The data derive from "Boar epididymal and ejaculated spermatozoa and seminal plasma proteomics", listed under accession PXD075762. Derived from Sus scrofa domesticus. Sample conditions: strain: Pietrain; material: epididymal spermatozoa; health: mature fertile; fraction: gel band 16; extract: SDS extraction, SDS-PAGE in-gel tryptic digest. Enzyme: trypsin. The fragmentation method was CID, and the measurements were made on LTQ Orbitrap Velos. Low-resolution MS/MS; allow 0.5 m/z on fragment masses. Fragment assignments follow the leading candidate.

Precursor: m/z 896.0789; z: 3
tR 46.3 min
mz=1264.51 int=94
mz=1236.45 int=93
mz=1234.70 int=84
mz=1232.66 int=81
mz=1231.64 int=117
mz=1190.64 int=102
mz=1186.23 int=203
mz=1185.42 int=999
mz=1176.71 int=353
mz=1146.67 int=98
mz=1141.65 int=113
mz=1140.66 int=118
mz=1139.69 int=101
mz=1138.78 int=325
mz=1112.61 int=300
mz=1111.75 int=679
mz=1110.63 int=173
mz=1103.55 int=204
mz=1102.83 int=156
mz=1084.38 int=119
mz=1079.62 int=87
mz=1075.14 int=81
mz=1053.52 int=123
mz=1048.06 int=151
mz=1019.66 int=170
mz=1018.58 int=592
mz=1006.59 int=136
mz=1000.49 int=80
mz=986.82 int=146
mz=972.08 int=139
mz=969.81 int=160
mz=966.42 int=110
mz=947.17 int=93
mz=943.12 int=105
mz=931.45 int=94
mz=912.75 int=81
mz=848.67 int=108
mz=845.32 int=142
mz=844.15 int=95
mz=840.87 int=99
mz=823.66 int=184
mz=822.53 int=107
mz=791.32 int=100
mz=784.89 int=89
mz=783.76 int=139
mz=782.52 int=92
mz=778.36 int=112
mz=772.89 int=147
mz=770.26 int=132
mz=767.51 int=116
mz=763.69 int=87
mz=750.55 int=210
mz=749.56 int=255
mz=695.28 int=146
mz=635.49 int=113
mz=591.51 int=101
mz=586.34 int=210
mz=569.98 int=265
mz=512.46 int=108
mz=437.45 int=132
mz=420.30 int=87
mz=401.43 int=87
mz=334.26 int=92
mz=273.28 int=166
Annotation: {"420.30": "y3", "635.49": "y5", "782.52": "y6", "1138.78": "y9", "931.45": "y16^2+", "1018.58": "y18^2+", "1111.75": "y20^2+", "1185.42": "y21^2+", "1234.70": "y22^2+", "1190.64": "b22^2+", "1006.59": "y8-18", "1139.69": "y9 isotope"}
Assignment: FAVFGESSSSGTEM(+15.99)N(+0.98)NKNFSKLC(+57.02)K, 55% / FAVFGESSSSGTEM(+15.99)NN(+0.98)KNFSKLC(+57.02)K, 25% / FAVFGESSSSGTEM(+15.99)NNKN(+0.98)FSKLC(+57.02)K, 20%
Localization is not certain.
Protein: Tubulin polymerization promoting protein family member 2 (TPPP2, A0A8D0QLY7) | Protein positions: 12-35 | Taxon: Sus scrofa